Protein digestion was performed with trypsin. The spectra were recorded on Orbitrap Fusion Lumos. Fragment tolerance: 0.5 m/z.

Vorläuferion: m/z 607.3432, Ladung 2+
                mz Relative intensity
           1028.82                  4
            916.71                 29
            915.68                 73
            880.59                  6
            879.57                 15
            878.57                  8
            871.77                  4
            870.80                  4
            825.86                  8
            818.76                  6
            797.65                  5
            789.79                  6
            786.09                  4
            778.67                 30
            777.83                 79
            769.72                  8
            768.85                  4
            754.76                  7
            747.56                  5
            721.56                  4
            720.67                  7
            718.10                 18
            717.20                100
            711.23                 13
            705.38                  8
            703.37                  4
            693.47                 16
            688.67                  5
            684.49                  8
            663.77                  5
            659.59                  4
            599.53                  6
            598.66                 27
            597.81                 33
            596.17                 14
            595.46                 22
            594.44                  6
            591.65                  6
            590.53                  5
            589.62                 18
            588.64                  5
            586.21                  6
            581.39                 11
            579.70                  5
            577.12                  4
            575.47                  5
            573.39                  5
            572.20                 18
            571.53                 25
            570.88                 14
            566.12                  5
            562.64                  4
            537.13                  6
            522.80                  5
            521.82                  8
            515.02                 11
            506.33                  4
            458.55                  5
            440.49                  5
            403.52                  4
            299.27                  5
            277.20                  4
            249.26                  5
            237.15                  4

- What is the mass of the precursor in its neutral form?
  1212.672 Da, i.e. (m/z − 1.00728) × 2.

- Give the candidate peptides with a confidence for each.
  ANIPLQEISTK, 99%

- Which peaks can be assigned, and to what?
  705.38 y6; 915.68 y8 +PL; 515.02 y9++ +I; 572.20 y10++ +N; 299.27 b3 +ANI; 879.57 b8; 880.59 b8 13C; 916.71 y8 13C

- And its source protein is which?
  C2 domain-containing protein (SELMODRAFT_443918, D8S5J3), residues 93 to 103.